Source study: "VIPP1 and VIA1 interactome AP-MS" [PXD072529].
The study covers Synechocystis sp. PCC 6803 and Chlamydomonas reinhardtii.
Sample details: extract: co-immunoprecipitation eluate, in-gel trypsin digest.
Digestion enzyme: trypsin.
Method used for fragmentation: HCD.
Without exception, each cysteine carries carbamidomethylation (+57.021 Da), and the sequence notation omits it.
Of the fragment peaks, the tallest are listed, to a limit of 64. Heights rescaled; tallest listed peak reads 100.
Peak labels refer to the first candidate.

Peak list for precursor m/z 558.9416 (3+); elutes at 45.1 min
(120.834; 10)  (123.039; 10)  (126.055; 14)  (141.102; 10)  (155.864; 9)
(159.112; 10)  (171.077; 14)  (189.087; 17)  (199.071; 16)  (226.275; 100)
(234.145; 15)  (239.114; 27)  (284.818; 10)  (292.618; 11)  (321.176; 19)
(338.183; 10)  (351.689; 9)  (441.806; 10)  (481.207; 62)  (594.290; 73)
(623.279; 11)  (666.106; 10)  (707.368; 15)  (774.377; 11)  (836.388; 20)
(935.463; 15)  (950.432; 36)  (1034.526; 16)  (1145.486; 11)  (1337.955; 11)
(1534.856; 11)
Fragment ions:
  234.145 y2 +SK
  321.176 y3 +S
  481.207 y4 +C
  594.290 y5 +I
  707.368 y6 +L
  935.463 y8 +NN
  1034.526 y9 +V
  199.071 b2-H2O
  623.279 b6-H2O
  836.388 b8-H2O
  950.432 b9-H2O
  189.087 a2
  239.114 int(TH)
  338.183 int(VTH)
Proposed sequence: ESSVTHVNNLICSSK (99%)
Calculated monoisotopic mass: 1673.8043 Da
Precursor error: -0.8 ppm
Share of listed intensity explained: 57%
Cleavages seen: 7 of 14
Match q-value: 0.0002
Protein match: DNA-directed RNA polymerase subunit beta'' (rpoC2, Q7PCJ6)
Location: 1239-1253
Organism: Chlamydomonas reinhardtii
Observed mass: 1673.803 Da